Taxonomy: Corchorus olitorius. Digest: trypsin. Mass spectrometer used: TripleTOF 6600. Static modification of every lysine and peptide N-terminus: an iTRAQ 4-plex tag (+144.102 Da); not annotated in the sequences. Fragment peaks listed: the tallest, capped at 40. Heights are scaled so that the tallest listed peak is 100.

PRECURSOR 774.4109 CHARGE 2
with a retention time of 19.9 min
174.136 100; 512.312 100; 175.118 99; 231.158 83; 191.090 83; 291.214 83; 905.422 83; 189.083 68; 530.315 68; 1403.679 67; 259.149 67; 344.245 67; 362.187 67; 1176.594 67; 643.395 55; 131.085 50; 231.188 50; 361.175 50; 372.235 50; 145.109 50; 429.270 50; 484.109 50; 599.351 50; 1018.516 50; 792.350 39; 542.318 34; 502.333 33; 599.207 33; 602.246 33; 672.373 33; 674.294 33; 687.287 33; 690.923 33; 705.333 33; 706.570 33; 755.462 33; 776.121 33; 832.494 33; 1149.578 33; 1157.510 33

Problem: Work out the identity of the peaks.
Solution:
| m/z | ion |
|---|---|
| 175.118 | y1 +R |
| 361.175 | y3 +GE |
| 705.333 | y7 |
| 792.350 | y8 +S |
| 905.422 | y9 +L |
| 1018.516 | y10 +L |
| 1176.594 | y12 +GT |
| 259.149 | b2 +GG |
| 372.235 | b3 +L |
| 429.270 | b4 +G |
| 530.315 | b5 +T |
| 643.395 | b6 +L |
| 687.287 | y7-H2O |
| 512.312 | b5-H2O |
| 174.136 | a1 |
| 231.158 | a2 |
| 344.245 | a3 |
| 145.109 | tag ion |

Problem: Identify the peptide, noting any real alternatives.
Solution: GGLGTLLSTGADGER, 99%

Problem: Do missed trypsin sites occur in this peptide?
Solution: The peptide contains none.

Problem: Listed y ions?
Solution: y1, y3, y7, y8, y9, y10 and y12.

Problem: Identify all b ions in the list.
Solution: b2, b3, b4, b5 and b6.